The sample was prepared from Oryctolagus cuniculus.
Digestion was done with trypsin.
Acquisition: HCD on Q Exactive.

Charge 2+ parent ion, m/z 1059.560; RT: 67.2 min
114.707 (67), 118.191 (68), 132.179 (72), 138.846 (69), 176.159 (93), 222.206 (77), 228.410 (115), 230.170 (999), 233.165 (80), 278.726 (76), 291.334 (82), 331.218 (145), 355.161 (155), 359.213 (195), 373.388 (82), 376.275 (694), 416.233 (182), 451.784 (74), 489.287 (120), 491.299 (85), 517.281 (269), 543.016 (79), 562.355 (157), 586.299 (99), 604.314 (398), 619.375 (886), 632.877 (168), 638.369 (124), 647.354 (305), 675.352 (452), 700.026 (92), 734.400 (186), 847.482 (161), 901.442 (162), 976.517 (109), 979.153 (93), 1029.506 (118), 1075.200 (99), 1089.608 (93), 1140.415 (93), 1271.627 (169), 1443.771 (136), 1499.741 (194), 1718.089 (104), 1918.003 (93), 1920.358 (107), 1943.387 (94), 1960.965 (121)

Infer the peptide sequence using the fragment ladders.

The neutral mass calculated from the precursor m/z 1059.560 and charge 2+ is 2117.105 Da.

y fragments, read from the C-terminus, starting with one water and one proton (19.018):
y1 376.275: +357.257 = K(+229.16)
y2 562.355: +186.080 = W
y3 619.375: +57.020 = G
y4 734.400: +115.025 = D
y5 847.482: +113.082 = L/I
y6 976.517: +129.035 = E
y7 1089.608: +113.091 = L/I
y 1443.771: +354.163 = unidentified residues
Difference between MH+ and the last y ion: 674.34 = unidentified residues

The b-ion series, read from the N-terminus, with a start of 1.007 (one proton):
b1 359.213: +358.206 = E with the terminal +229.16
b2 416.233: +57.020 = G
b3 517.281: +101.048 = T
b4 604.314: +87.033 = S
b5 675.352: +71.038 = A
b7 901.442: +226.090 = a gap, perhaps E + P
b8 1029.506: +128.064 = Q
b10 1271.627: +242.121 = a gap, perhaps E + L/I, or N + Q
b12 1499.741: +228.114 = a gap, perhaps D + L/I, or E + V
Whole peptide (MH+, less water) minus the last b ion: 600.36 = unidentified residues

Together the steps give [+229.1629]-EGTSA(226.090 Da)QLELDGWK[+229.1629], with each open stretch written as its mass. Mass does not tell L from I, so L stands for either.

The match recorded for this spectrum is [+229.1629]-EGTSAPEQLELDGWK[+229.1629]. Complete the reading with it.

PE weighs 226.095, for the gap of 226.090.
Calculated mass 2117.105 Da; observed 2117.105 Da.

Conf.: 0.99
Fragment matches: 230.170 (whole tag), 619.375 (y3), 376.275 (y1), 675.352 (b5), 604.314 (b4), 647.354 (a5), 517.281 (b3), 359.213 (b1), 1499.741 (b12), 734.400 (y4), 416.233 (b2), 1271.627 (b10), 901.442 (b7), 847.482 (y5), 562.355 (y2), 355.161 (int PEQ), 331.218 (a1), 1443.771 (y10), 489.287 (a3), 1029.506 (b8), 976.517 (y6), 586.299 (b4-H2O), 1089.608 (y7)